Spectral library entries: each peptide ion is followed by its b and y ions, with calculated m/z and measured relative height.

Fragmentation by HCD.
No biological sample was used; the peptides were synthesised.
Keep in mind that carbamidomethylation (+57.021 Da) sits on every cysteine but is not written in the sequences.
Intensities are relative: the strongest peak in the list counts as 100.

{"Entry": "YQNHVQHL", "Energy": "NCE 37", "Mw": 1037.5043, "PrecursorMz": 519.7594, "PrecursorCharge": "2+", "msms": [[132.102,5.9,"y1"],[269.161,100.0,"y2"],[292.129,44.0,"b2"],[317.177,13.2,"y5 2+"],[374.198,6.0,"y6 2+"],[397.219,19.9,"y3"],[406.172,10.0,"b3"],[438.228,4.1,"y7 2+"],[454.212,5.1,"b7 2+"],[496.288,25.0,"y4"],[543.231,31.2,"b4"],[633.347,20.4,"y5"],[642.299,30.0,"b5"],[747.390,26.7,"y6"],[770.358,28.7,"b6"],[875.448,2.7,"y7"],[907.417,2.3,"b7"]]}

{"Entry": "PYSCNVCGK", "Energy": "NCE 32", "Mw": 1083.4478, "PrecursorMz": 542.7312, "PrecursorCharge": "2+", "msms": [[147.113,4.8,"y1"],[204.134,13.7,"y2"],[261.123,24.9,"b2"],[348.155,7.1,"b3"],[364.165,40.7,"y3"],[369.157,0.9,"y6 2+"],[412.673,0.8,"y7 2+"],[463.233,9.3,"y4"],[494.205,2.4,"y8 2+"],[508.186,2.1,"b4"],[577.276,10.3,"y5"],[622.229,4.8,"b5"],[721.297,4.9,"b6"],[737.307,17.1,"y6"],[824.339,100.0,"y7"],[881.328,1.1,"b7"],[938.349,0.5,"b8"],[987.402,52.5,"y8"]]}

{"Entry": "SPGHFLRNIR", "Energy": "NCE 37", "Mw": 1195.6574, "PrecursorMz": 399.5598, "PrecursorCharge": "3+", "msms": [[175.119,38.9,"y1"],[185.092,5.8,"b2"],[242.114,1.1,"b3"],[279.677,1.7,"y4 2+"],[288.203,5.3,"y2"],[336.219,7.2,"y5 2+"],[402.246,9.2,"y3"],[409.753,32.4,"y6 2+"],[455.238,1.5,"b8 2+"],[478.283,25.2,"y7 2+"],[506.794,100.0,"y8 2+"],[511.780,2.1,"b9 2+"],[555.320,12.8,"y9 2+"],[558.347,0.8,"y4"],[671.431,1.4,"y5"],[818.500,1.9,"y6"]]}